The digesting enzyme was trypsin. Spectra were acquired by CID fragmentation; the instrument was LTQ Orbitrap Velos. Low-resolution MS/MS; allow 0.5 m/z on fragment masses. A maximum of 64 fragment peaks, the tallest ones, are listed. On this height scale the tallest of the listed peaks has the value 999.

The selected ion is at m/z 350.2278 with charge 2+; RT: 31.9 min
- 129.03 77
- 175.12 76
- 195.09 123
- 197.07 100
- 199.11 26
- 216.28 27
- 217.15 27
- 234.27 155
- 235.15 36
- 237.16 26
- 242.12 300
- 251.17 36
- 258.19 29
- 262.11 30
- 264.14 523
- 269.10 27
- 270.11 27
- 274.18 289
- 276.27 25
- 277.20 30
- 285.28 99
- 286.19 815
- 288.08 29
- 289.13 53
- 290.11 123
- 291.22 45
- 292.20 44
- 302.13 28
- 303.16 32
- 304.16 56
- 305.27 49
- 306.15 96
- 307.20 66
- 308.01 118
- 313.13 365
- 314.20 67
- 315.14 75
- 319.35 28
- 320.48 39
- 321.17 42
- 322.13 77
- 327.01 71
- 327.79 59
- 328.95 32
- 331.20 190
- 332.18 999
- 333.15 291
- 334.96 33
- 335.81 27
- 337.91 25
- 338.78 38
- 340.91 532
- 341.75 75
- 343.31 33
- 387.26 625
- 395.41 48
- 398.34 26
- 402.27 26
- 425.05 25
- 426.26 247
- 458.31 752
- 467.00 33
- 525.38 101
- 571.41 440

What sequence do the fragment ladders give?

Converting the precursor at m/z 350.2278 (2+) to neutral mass gives 698.441 Da.

y ions read from the C-terminal end; the starting point is water plus a proton (19.018):
y1 175.12: +156.10 = R
y2 274.18: +99.06 = V
y3 387.26: +113.08 = L/I
y4 458.31: +71.05 = A
y5 571.41: +113.10 = L/I
From the final y ion to the whole peptide (MH+): 128.04 = a gap (could be K/Q, or A + G, in either order)

b series read N-terminus first; origin at a proton (1.007):
b 129.03: +128.02 = a gap (could be K/Q, or A + G, in either order)
b 242.12: +113.09 = L/I
b 313.13: +71.01 = A
b 426.26: +113.13 = L/I
b 525.38: +99.12 = V
MH+ less water exceeds the last b ion by 156.06, corresponding to R

These singly charged ions give only part of the sequence: {128.02}LALVR. L is written for L/I.

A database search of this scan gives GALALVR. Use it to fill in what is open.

128.02 Da is GA, whose residues add up to 128.059.
Total: 698.444 Da calculated, 698.441 Da from the precursor.

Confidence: 0.99
Annotation: b2 (129.03), y1 (175.12), b3 (242.12), y2 (274.18), y5^2 (286.19), b4 (313.13), parent-H2O^2 (340.91), y3 (387.26), b5 (426.26), y4 (458.31), b6 (525.38), y5 (571.41)